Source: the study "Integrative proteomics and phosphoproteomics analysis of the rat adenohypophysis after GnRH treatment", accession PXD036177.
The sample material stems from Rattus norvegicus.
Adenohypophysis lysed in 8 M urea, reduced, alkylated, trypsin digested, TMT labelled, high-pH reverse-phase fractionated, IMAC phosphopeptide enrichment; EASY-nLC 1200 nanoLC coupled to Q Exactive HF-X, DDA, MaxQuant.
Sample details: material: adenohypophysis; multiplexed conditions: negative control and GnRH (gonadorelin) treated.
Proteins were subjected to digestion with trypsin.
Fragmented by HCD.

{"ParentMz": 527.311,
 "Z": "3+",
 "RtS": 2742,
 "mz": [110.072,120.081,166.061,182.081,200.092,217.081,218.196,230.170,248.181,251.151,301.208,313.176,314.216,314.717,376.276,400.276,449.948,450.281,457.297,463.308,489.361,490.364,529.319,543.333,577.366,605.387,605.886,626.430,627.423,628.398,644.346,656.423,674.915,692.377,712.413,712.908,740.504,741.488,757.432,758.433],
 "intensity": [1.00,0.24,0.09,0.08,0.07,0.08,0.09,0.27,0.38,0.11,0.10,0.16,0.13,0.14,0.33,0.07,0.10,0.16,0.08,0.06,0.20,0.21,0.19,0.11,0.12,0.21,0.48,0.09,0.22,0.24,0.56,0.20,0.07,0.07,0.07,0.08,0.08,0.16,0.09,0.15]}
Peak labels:
- imm(F), 120.08
- whole tag, 230.17
- b1, 301.21
- y1, 376.28
- b2, 400.28
- y2, 463.31
- b3, 529.32
- y4, 692.38
Candidate: (tmt)-AVEVLFDNSK(tmt) (confidence 99%)
Calculated mass: 1578.9023 Da
Explained intensity: 18%
Bonds covered: 6 of 9
Source protein: Ribosomal L1 domain-containing protein 1 (Rsl1d1, A0A0G2JY68)
Protein positions: 44-53
Organism: Rattus norvegicus
Order not shown by the fragments: V4-F6, D7-N8